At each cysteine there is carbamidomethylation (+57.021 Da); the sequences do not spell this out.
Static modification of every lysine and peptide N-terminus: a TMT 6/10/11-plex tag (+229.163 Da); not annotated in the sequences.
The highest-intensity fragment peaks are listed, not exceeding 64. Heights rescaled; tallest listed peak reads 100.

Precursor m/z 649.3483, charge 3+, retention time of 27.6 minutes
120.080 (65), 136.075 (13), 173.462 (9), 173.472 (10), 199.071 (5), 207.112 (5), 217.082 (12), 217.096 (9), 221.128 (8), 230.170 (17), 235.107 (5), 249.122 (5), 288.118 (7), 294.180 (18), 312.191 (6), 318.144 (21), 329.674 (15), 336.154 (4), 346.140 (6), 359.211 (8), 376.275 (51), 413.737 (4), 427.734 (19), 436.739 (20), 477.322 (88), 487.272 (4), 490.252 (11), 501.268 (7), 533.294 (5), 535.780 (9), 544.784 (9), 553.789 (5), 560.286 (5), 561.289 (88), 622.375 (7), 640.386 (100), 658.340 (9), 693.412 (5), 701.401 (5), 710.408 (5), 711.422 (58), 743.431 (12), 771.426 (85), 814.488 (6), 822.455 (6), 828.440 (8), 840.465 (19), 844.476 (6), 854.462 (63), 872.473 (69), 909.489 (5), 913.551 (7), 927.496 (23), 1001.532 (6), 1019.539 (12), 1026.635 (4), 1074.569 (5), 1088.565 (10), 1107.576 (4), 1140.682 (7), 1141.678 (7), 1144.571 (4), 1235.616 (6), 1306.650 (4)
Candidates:
- EMAPLTFSEAYTK - almost certain, 99%
PTMs: only the fixed ones
Elemental formula: C83[13C]8H142N16[15N]2O26S
Calculated mass: 1945.0272 Da
Mass error: -2.1 ppm
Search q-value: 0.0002
Protein match: Probable enoyl-CoA hydratase, mitochondrial (CTHT_0070770, G0SFG9)
Organism: Chaetomium thermophilum
Measured neutral mass: 1945.023 Da
Residues whose order the peaks leave open: none
Identified fragments: y1 at 376.275; y2 at 477.322; y3 at 640.386; y4 at 711.422; y5 at 840.465; y6 at 927.496; y7 at 1074.569; b1 at 359.211; b2 at 490.252; b3 at 561.289; b4 at 658.340; b5 at 771.426; b6 at 872.473; b7 at 1019.539; b9 at 1235.616; b10 at 1306.650; y3-18 at 622.375; y4-18 at 693.412; y5-18 at 822.455; y6-18 at 909.489; b6-18 at 854.462; b7-18 at 1001.532; b8-18 at 1088.565; a3 at 533.294; a5 at 743.431; a6 at 844.476; int SE-18 at 199.071; int FS-28 at 207.112; int SE at 217.082; int FS-18 at 217.096; int TF-28 at 221.128; int FS at 235.107; int TF at 249.122; int SEA at 288.118; int PLT-18 at 294.180; int PLT at 312.191; int TFS-18 at 318.144; int TFS at 336.154; F immonium at 120.080; Y immonium at 136.075; cleaved tag at 230.170

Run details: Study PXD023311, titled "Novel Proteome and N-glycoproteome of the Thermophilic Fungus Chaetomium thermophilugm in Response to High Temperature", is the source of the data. The sample was sourced from Thermochaetoides thermophila. Sample conditions: strain: CGMCC 3.17990; material: mycelium; medium: CCM medium; time: 3 days growth; temperature: 30, 50 and 55 °C mixed in one TMT set; fraction: 3. Cleaved with trypsin. Instrument: Q Exactive Plus; fragmentation: HCD.